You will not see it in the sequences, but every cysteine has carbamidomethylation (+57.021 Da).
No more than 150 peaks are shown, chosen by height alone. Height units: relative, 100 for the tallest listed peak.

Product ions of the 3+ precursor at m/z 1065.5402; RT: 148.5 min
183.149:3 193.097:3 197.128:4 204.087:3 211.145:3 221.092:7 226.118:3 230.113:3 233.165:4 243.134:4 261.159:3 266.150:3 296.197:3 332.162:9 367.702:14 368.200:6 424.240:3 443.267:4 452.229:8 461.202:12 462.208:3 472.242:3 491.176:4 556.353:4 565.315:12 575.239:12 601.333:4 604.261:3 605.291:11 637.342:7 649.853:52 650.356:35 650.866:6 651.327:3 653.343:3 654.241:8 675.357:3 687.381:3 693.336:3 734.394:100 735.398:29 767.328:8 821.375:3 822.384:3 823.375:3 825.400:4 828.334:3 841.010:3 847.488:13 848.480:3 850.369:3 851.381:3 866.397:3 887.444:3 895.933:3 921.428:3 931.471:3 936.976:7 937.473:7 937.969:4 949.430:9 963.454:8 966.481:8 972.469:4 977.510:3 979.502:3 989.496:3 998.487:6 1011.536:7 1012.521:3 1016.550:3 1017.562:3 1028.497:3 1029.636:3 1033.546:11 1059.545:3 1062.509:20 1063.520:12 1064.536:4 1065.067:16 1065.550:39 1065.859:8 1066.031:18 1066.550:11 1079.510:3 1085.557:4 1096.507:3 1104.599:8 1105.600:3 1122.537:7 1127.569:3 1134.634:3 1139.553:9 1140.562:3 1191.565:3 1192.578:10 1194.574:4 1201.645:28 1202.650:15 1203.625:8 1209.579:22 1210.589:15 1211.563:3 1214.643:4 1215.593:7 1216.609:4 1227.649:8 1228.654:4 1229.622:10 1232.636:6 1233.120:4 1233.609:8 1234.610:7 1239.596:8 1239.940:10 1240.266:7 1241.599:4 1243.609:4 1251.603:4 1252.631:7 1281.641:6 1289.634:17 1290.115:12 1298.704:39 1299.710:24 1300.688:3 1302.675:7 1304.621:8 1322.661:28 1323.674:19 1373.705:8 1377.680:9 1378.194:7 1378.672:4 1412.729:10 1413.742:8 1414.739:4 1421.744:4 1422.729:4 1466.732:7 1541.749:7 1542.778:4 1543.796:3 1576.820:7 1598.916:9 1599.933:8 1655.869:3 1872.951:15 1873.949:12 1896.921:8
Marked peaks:
y5	637.342
y6	734.394
y6 2+	367.702
y7	847.488
y7 2+	424.240
y8	1033.546
y9	1104.599
y10	1201.645
y10 2+	601.333
y11	1298.704
y11 2+	649.853
y12	1412.729
y16	1872.951
y16 2+	936.976
y21 2+	1214.643
b2	211.145
b5	604.261
b6	767.328
b8	963.454
b9	1062.509
b10	1209.579
b11	1322.661
b16	1896.921
y8-NH3	1016.550
b10-H2O	1191.565
a2	183.149
parent-H2O 3+	1059.545
int(PV)	197.128
int(FL-CO)	233.165
int(FL)	261.159
int(PPA)	266.150
int(PVV)	296.197
int(PAY)	332.162
int(PVVF)	443.267
int(PPAW)	452.229
int(PAYE)	461.202
int(PYDD)	491.176
int(PVVFL)	556.353
int(PPAWI)	565.315
int(PYDDY)	654.241
y6 2+ isotope	368.200
int(PAYE) isotope	462.208
y11 2+ isotope	650.356
y6 isotope	735.398
y16 2+ isotope	937.473
y16 2+ 2nd isotope	937.969
y8-NH3 isotope	1017.562
b9 isotope	1063.520
y9 isotope	1105.600
y10 isotope	1202.650
b10 isotope	1210.589
y11 isotope	1299.710
b11 isotope	1323.674
y12 isotope	1413.742
y12 2nd isotope	1414.739
y16 isotope	1873.949
Peptide call: IPYDDYPVVFLPAYENPPAWIPPHERV (confidence 99%)
Modified residues: none
Molecular formula: C155H216N34O40
Precursor mass error: +2.3 ppm
Cleavages seen: 15 of 26
Protein: PDZ domain-containing protein 11 (PDZD11, Q5EBL8)
Protein positions: 5-31
Residues the ladder does not order: I1-P2, Y3-D5, P7-V8, P12-E15, P23-V27

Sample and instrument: The specimen is from Homo sapiens. How were the ions fragmented? By HCD.